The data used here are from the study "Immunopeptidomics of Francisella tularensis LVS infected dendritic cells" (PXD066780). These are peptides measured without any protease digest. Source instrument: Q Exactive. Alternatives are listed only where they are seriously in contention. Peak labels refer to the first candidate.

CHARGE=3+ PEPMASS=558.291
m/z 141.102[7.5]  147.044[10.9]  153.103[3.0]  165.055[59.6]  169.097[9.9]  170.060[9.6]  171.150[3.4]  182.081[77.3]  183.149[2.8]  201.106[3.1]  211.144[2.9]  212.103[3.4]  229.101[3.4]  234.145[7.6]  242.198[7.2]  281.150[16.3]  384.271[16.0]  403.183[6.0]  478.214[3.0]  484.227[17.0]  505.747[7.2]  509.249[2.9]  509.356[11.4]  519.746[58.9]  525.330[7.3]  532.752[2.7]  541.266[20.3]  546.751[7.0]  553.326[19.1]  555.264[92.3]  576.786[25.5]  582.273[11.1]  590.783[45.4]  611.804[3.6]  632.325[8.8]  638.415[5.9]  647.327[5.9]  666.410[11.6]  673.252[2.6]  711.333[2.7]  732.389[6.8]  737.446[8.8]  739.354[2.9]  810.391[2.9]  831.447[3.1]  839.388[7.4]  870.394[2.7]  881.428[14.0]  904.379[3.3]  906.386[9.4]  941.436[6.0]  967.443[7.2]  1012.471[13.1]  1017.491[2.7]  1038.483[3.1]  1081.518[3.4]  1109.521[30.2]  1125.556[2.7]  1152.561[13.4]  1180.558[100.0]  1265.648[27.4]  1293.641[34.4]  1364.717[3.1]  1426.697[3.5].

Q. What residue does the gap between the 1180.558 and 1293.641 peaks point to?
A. Spacing 113.083 -> leucine or isoleucine (L/I), residue mass 113.084.

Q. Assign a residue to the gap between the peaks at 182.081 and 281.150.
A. With a residue mass of 99.068, valine (V) matches the gap of 99.069.

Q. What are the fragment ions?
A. 182.081: y1, 281.150: y2, 169.097: b2, 839.388: b7, 1038.483: b9, 519.746: b9++, 1109.521: b10, 555.264: b10++, 1180.558: b11, 590.783: b11++, 1293.641: b12, 647.327: b12++, 546.751: b10-NH3++, 582.273: b11-NH3++, 141.102: a2, 1152.561: a11, 1265.648: a12, 201.106: internal-PM-CO, 229.101: internal-PM, 711.333: internal-PMYYR

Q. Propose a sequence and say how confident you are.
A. {"APMYYRGAQAAIVVY": 0.90, "APMYYRGQAAAIVVY": 0.05}
These differ by one swap of neighbours.

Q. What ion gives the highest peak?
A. The peak at m/z 1180.558 comes from b11, that is, the first 11 residues (APMYYRGAQAA), charge 1+.

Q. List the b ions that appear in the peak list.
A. b2, b7, b9, b10, b11 and b12.

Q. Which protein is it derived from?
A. Ras-related protein Rab-5A (Rab5a, Q9CQD1, Mus musculus), residues 86 to 100; number of other genes with the same peptide: 2.

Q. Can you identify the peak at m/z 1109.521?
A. At m/z 1109.521 the ion is b10, which denotes the first 10 residues (APMYYRGAQA), charge 1+.